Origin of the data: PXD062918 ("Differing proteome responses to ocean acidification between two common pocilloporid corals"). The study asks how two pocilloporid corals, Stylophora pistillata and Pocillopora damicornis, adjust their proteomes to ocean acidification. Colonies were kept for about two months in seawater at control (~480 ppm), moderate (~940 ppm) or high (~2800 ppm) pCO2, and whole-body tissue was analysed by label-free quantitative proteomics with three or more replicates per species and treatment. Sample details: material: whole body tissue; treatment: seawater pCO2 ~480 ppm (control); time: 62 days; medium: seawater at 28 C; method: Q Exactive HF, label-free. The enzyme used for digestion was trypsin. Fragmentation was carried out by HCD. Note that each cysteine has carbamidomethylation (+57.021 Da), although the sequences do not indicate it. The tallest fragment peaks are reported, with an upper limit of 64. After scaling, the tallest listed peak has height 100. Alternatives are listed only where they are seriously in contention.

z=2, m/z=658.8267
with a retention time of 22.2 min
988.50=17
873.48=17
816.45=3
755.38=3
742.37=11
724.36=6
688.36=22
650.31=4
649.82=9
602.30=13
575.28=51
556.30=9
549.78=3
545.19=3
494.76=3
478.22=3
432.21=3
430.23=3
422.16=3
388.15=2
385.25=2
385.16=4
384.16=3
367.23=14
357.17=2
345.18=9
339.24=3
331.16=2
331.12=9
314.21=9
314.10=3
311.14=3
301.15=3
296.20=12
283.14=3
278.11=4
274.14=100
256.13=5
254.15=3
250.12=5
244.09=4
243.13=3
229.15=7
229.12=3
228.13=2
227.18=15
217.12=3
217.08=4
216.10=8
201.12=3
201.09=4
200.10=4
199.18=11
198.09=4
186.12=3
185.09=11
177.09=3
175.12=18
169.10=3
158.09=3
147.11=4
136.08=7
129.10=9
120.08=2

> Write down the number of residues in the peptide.
Its length is 12 residues.

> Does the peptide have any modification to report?
Yes. To be listed: acetylation on the N-terminus.

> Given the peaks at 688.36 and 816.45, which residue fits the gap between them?
The spacing comes out at 128.09. That corresponds to lysine (K), residue mass 128.09.

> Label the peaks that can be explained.
- 175.12: y1 +R
- 478.22: y4 +TSD
- 575.28: y5 +P
- 688.36: y6 +L
- 816.45: y7 +K
- 873.48: y8 +G
- 988.50: y9 +D
- 494.76: y9++
- 602.30: y11++ +SQ
- 201.09: b2 +[+42.0106]-AS
- 742.37: b7
- 158.09: y1-NH3
- 549.78: y10-H2O++
- 311.14: b3-H2O
- 724.36: b7-H2O
- 301.15: a3
- 649.82: p-H2O++
- 650.31: p-NH3++
- 331.12: internal-SQD
- 339.24: internal-KLP
- 388.15: internal-SQDG

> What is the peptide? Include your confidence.
* [+42.0106]-ASQDGKLPTSDR: 99%